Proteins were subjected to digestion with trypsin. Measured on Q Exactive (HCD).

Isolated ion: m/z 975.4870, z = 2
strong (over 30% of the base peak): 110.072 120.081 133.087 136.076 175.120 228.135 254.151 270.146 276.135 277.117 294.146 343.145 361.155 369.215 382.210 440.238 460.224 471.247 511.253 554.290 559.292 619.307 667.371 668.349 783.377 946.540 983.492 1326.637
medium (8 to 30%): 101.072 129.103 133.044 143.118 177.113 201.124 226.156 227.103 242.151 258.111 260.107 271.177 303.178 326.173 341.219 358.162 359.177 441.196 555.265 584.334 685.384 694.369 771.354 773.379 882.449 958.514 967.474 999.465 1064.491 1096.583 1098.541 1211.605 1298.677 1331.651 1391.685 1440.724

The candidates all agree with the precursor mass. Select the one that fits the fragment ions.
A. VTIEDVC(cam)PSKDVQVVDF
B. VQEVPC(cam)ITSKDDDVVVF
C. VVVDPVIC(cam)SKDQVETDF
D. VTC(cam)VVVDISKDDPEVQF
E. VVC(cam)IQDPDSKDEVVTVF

(D)

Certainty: 0.99
Explained peaks: immonium Q 101.072 | immonium F 120.081 | immonium C(cam) 133.044 | b2 201.124 | y2-H2O 276.135 | y2-NH3 277.117 | y2 294.146 | internal PEV 326.173 | b3-H2O 343.145 | internal C(cam)VV 359.177 | b3 361.155 | internal DPEV 441.196 | b4 460.224 | b5 559.292 | y5 619.307 | b7 773.379 | y9 1064.491 | b12 1331.651 | y12 1391.685